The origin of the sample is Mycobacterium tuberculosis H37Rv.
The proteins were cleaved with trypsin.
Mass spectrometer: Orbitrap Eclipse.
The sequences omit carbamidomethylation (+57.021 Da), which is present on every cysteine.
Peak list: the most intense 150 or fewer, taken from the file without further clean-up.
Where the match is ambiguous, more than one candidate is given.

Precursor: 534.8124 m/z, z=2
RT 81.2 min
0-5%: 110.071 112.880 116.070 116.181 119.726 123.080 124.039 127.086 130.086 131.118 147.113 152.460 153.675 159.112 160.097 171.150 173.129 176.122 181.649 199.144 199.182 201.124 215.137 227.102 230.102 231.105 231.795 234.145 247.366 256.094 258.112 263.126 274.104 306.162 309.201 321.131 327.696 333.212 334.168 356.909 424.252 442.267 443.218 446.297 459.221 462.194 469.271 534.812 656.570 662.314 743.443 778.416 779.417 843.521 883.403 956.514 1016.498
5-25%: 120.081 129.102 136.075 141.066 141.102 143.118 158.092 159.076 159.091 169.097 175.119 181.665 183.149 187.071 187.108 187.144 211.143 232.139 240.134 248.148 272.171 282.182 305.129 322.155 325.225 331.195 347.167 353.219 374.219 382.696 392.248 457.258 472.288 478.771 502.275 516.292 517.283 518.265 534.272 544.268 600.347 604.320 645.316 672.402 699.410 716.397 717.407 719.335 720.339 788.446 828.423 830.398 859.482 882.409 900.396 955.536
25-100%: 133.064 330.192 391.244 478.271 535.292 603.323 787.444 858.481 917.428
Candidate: LPAALTQAQR (0.99)
Molecular formula: C46H81N15O14
Intensity explained: 28%
Cleavages seen: 8 of 9
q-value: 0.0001
Species: Mycobacterium tuberculosis
Measured neutral mass: 1067.610 Da
Identified fragments: y1 (175.119); y3 (374.219); y4 (502.275); y5 (603.323); y7 (787.444); y8 (858.481); y9 (955.536); y9^2+ (478.271); b2 (211.143); b3 (282.182); b4 (353.219); y1-NH3 (158.092); y9-H2O^2+ (469.271); a2 (183.149); a4 (325.225); precursor^2+ (534.812); int. PAA (240.134); y1 M+1 (176.122); y9^2+ M+1 (478.771); y7 M+1 (788.446); y8 M+1 (859.482)
Looks chimeric with: GEAGTGDVSNATTHMR, 3+, precursor 535.24. Ions: b2 (187.071); y2 (306.162); y3 (443.218); y4 (544.268); y5 (645.316); y7 (830.398); y8 (917.428); y9 (1016.498)